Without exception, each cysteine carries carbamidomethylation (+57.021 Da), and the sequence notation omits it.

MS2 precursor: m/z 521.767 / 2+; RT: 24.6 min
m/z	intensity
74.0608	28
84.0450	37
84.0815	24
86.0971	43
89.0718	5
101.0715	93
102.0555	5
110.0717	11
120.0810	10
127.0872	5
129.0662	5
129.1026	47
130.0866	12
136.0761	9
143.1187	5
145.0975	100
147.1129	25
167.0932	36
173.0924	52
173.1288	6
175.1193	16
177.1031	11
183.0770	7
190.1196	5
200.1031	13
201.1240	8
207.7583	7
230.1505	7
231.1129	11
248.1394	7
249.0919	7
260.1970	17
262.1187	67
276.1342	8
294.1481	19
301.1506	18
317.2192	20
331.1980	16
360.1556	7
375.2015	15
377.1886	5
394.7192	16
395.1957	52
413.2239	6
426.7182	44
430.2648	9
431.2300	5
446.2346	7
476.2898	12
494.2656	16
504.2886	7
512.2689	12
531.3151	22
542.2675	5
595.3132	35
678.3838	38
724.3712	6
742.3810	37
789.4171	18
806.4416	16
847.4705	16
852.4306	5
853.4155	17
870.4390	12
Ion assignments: a1 at 74.0608; imm Q-NH3 at 84.0450; imm K-NH3 at 84.0815; imm Q at 101.0715; imm F at 120.0810; y1-H2O at 129.1026; y1-NH3 at 130.0866; a2 at 145.0975; y1 at 147.1129; b2 at 173.0924; y2-CH4SO at 230.1505; y2 at 294.1481; b3 at 301.1506; y3-CH4SO at 331.1980; y3-H2O at 377.1886; y3 at 395.1957; y7-H2O²⁺ at 426.7182; y4-CH4SO at 430.2648; y4 at 494.2656; y5-CH4SO at 531.3151; y5 at 595.3132; y6-CH4SO at 678.3838; y6-H2O at 724.3712; y6 at 742.3810; y7-CH4SO at 806.4416; y7-H2O at 852.4306; y7-NH3 at 853.4155; y7 at 870.4390
Leading candidate: TAQFTVTM[+15.9949]K - almost certain, 99%
Elemental formula: C45H75N11O15S | Matched intensity: 64% | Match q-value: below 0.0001 | Stretches of unproven order: T1-A2

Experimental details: Species of origin: Burkholderia sp. H5.7(2011). Sample conditions: strain: SRS-46; genome: SAMN08567954; material: cells; treatment: untreated (no uranium); dose: 0 µM uranium; time: 1 day; medium: 4 M medium with 0.04% yeast extract. Digestion protease: trypsin. The spectra were recorded on Q Exactive.